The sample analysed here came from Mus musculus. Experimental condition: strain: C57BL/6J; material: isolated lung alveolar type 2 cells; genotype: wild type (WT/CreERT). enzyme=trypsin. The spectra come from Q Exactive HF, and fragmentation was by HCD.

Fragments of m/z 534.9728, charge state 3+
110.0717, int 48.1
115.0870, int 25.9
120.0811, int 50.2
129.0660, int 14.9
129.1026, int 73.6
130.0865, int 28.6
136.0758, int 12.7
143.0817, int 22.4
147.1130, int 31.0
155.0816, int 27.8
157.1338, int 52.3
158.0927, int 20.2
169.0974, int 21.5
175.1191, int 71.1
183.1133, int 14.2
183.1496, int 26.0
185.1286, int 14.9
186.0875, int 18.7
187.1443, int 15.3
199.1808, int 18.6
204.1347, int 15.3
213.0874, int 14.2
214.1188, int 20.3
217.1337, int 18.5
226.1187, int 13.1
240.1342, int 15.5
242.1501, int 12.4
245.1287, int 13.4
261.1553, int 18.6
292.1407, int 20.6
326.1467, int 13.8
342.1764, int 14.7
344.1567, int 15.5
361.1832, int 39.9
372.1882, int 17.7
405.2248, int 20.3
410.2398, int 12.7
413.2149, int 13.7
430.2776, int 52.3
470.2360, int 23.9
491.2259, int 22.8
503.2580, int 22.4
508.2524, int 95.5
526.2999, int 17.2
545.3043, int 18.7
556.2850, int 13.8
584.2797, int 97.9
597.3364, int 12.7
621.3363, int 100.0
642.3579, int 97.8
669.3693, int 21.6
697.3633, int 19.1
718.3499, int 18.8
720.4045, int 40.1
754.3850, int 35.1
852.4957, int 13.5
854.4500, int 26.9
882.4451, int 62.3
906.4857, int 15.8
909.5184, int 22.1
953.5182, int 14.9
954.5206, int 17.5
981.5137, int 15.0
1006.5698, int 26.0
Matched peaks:
175.1191,y1
430.2776,y4
545.3043,y5
642.3579,y6
852.4957,y8
909.5184,y9
1006.5698,y10
143.0817,b2
214.1188,b3
342.1764,b5
413.2149,b6
526.2999,b7
597.3364,b8
158.0927,y1-NH3
115.0870,a2
226.1187,int. APG
242.1501,int. GAL
Proposed peptide: AAAAGALAPGPLPDLAAR
Estimated confidence: 99%
Calculated mass: 1601.8889 Da
Precursor mass error: +4.8 ppm
Intensity explained: 26%
Protein's organism: Mus musculus
Measured neutral mass: 1601.897 Da
Order taken from the database: A4-G5, P11-L12, L15-A17
Apparently also in the isolation window: RPSENLGQVLFGER (3+), giving y3 361.1832, b4 470.2360, y4 508.2524, b5 584.2797, y5 621.3363, b6 697.3633, y6 720.4045, b7 754.3850, b8 882.4451, b9 981.5137